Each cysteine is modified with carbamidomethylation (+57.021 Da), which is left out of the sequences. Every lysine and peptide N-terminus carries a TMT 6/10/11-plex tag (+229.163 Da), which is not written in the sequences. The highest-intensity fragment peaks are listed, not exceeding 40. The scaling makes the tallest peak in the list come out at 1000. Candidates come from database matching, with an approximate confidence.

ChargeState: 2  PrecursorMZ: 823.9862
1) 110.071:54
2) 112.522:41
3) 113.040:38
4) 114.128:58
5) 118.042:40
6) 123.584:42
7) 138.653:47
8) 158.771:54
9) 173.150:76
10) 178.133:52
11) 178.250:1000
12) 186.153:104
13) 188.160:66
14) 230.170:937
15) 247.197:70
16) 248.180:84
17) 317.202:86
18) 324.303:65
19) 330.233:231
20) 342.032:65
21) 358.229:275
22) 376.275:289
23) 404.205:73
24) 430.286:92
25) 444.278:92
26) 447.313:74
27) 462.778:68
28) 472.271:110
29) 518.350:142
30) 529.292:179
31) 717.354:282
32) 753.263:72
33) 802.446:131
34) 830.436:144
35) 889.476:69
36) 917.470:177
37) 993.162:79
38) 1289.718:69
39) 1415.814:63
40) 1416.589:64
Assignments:
* 376.275 = y1
* 447.313 = y2
* 518.350 = y3
* 358.229 = b1
* 472.271 = b2
* 529.292 = b3
* 717.354 = b5
* 830.436 = b6
* 917.470 = b7
* 430.286 = y2-NH3
* 330.233 = a1
* 444.278 = a2
* 802.446 = a6
* 889.476 = a7
* 230.170 = tag ion
Peptide candidates: {"QNGMGLSIVAAK": 0.99}
Modifications: only the fixed ones; Molecular formula: C66[13C]8H129N17[15N]2O20S; Calculated monoisotopic mass: 1645.9591 Da; Bond coverage: 9 of 11; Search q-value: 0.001; Protein's organism: Homo sapiens; Precursor neutral mass: 1645.958 Da

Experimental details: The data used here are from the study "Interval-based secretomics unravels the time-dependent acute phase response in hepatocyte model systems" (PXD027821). The sample under study is from Homo sapiens. Conditions of this sample: material: secretome (cell culture supernatant). The protease here was trypsin. Data were collected on Q Exactive.